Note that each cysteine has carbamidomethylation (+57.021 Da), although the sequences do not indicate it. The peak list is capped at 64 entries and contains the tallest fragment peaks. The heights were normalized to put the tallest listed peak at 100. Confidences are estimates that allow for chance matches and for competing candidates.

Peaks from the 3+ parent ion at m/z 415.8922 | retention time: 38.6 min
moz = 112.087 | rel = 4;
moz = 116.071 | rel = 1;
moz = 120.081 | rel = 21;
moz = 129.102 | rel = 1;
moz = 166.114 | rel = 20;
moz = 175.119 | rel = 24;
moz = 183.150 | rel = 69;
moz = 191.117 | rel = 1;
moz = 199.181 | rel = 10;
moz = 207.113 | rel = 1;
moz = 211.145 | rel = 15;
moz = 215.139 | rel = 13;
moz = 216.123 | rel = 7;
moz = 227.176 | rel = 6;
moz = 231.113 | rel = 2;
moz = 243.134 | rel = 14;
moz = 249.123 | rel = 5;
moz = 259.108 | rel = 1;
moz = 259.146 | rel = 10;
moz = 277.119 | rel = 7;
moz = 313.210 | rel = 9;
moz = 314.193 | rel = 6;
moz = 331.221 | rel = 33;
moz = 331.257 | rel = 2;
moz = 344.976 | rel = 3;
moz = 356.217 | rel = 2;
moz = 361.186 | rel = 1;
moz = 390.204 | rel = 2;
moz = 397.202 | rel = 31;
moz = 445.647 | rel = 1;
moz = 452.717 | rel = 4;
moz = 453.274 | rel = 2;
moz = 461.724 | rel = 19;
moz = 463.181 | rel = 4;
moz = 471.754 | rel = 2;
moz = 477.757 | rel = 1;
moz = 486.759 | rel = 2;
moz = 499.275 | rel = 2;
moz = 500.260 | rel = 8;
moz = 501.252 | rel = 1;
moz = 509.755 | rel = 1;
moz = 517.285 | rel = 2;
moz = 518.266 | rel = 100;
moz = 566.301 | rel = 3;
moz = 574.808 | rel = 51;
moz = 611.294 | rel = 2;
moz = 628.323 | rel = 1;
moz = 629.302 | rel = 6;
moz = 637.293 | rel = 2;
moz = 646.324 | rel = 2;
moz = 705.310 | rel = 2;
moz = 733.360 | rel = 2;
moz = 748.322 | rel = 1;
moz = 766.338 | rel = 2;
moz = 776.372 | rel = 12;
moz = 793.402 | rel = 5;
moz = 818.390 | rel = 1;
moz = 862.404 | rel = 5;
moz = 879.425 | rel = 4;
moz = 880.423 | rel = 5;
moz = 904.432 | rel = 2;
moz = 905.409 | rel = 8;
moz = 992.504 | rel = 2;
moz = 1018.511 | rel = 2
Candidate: PILEFEADRR
Reliability: 99%
Other possibilities: n/a
Mods: none | Molecular formula: C55H88N16O17 | Theoretical neutral mass: 1244.6513 Da | Precursor mass error: +2.8 ppm | Backbone bonds with an ion: 8 of 9
Annotation:
175.119: y1
331.221: y2
166.114: y2^2
517.285: y4
259.146: y4^2
646.324: y5
793.402: y6
397.202: y6^2
461.724: y7^2
518.266: y8^2
574.808: y9^2
211.145: b2
453.274: b4
313.210: y2-H2O
314.193: y2-NH3
499.275: y4-H2O
500.260: y4-NH3
628.323: y5-H2O
629.302: y5-NH3
776.372: y6-NH3
904.432: y7-H2O
905.409: y7-NH3
452.717: y7-H2O^2
509.755: y8-NH3^2
183.150: a2
199.181: IL-CO internal
215.139: LE-CO internal
227.176: IL internal
243.134: LE internal
249.123: EF-CO internal
259.108: EF-H2O internal
277.119: EF internal
356.217: ILE internal
390.204: LEF internal
463.181: FEAD internal
112.087: immonium R-NH3
120.081: immonium F

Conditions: The sample originates from Homo sapiens. Fragmentation was carried out by HCD.